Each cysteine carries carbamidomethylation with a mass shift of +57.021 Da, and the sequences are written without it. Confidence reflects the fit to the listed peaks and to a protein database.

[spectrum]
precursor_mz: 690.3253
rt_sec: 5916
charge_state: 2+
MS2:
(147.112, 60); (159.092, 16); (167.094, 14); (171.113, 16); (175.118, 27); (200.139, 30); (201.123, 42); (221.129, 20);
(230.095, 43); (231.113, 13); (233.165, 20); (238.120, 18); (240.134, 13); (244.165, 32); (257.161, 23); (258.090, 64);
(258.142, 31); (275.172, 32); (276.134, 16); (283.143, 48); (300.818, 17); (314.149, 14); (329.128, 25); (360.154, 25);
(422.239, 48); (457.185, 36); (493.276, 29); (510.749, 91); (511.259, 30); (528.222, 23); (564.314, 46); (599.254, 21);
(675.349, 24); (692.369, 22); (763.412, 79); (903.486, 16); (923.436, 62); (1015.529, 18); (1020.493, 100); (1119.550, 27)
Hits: {"(pyro)-EFTPCAQAAFQK": "more likely than not"}
Neutral mass: 1378.636 Da
Matched peaks: y9 at 1020.493; y9++ at 510.749; y7 at 763.412; internal PC at 258.090; y8 at 923.436; y1 at 147.112; y3 at 422.239; y5 at 564.314; internal PC-CO at 230.095; internal PCAQ at 457.185; y2 at 275.172; y2-NH3 at 258.142; y4 at 493.276; internal PCA at 329.128; b3 at 360.154; y6-NH3 at 675.349; internal PCAQA at 528.222; y2-H2O at 257.161; y6 at 692.369; internal FQ at 276.134; a2 at 231.113

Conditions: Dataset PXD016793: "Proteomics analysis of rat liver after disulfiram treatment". Sample source (organism): Rattus norvegicus. Sample conditions: strain: Sprague-Dawley; material: liver; treatment: none (standard diet alone); dose: 0 mg/kg body weight; medium: standard diet; time: 12 weeks. Enzymatic digestion was performed using trypsin. These are HCD spectra acquired on Q Exactive.